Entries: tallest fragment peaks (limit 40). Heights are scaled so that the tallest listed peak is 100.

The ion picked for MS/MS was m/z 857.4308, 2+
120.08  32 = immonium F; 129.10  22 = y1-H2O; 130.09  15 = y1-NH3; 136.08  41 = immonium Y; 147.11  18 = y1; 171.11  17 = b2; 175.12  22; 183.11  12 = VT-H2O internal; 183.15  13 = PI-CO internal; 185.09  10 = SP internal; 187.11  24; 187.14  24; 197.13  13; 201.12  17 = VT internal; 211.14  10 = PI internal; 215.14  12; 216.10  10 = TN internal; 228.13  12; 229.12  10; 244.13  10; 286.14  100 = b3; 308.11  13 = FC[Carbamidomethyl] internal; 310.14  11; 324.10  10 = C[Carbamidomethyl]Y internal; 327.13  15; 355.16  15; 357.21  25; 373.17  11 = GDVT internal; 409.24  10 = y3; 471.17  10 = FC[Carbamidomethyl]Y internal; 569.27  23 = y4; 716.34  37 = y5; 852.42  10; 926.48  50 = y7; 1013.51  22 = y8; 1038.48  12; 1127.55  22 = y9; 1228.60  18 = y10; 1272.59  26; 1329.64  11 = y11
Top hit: IGDVTTNSPIFC[Carbamidomethyl]YVK (0.99)
Modified residues: carbamidomethylation on C12; Calculated monoisotopic mass: 1712.8444 Da; Error: +1.6 ppm; Residues whose order the peaks leave open: I1-G2, P9-I10, Y13-V14

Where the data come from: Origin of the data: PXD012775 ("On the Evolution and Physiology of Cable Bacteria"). The biological material was derived from Candidatus Electronema. Metaproteomics of freshwater sediment enriched in the cable bacterium Candidatus Electronema sp. GS, used to support genome-based models of sulfide oxidation, carbon fixation and long-distance electron transport. Lysate aliquots were solubilized in water or 20–100% formic acid to depolymerize resistant proteins before label-free proteomics. The sample: material: freshwater sediment enrichment lysate. Cleaved with trypsin. Which instrument? Q Exactive. Fragment peaks have been charge-reduced to 1+ wherever their charge could be determined.